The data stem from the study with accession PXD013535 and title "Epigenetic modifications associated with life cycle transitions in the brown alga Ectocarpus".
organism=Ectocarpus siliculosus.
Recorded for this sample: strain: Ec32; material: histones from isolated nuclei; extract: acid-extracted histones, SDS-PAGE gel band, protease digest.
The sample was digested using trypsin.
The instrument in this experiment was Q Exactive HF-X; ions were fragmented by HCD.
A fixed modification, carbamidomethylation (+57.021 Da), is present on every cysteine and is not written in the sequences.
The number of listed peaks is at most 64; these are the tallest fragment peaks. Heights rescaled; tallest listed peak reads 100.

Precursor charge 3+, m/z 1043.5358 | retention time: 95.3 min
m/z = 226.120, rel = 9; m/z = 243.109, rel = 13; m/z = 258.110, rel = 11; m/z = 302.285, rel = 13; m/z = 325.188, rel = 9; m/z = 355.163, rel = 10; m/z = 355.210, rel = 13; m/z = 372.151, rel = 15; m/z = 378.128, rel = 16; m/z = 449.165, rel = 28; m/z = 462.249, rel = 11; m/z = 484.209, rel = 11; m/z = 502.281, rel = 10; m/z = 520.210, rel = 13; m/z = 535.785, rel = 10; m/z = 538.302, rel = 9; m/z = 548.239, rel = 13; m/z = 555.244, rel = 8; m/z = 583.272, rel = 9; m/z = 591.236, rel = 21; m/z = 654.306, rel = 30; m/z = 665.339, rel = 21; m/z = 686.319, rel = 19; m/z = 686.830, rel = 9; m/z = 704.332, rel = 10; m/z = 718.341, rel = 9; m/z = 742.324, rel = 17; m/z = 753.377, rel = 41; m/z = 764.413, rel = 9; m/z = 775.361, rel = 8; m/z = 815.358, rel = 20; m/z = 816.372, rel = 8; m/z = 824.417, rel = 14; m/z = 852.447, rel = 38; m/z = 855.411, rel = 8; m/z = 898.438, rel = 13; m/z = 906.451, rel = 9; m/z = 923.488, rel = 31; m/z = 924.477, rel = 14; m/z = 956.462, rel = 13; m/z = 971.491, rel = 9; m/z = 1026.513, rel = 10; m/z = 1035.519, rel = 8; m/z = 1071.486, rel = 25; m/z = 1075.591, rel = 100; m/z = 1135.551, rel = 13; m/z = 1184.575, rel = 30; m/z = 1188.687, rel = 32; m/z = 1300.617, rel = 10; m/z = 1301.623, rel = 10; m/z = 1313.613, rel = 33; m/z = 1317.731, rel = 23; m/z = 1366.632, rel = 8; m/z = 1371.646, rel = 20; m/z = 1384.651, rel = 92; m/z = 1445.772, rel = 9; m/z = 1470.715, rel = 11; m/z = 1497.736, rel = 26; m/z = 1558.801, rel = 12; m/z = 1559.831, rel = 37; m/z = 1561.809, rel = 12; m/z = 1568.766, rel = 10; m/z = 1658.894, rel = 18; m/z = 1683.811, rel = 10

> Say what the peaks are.
- y3 +HAK, 355.210
- y4 +F, 502.281
- y5 +Y, 665.339
- y6 +V, 764.413
- y9 +PTL, 1075.591
- y9^2, 538.302
- y10 +L, 1188.687
- y11 +E, 1317.731
- y12 +Q, 1445.772
- y13 +N, 1559.831
- y14 +V, 1658.894
- b3 +VPQ, 325.188
- b5 +EE, 583.272
- b6 +A, 654.306
- b7 +V, 753.377
- b8 +V, 852.447
- b9 +A, 923.488
- b12 +FDD, 1300.617
- b13 +A, 1371.646
- b14 +V, 1470.715
- b16 +VN, 1683.811
- b9-NH3, 906.451
- int. PQ, 226.120
- int. NQ, 243.109
- int. QE, 258.110
- int. PQE, 355.163
- int. NQE, 372.151
- int. FDD, 378.128
- int. AFDD, 449.165
- int. PQEE, 484.209
- int. PQEEA, 555.244
- b12 M+1, 1301.623

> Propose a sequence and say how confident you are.
VPQEEAVVAFDDAVVNQELPTLVYFHAK [fairly high, 90%]; PVQEEAVVAFDDAVVNQELPTLVYFHAK [very low, 10%]
The peaks leave doubt about the order of one residue pair.

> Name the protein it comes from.
Thioredoxin-like protein (Esi_0298_0021, D7FVS1), residues 52 to 79.

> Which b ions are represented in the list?
b3, b5, b6, b7, b8, b9, b12, b13, b14 and b16.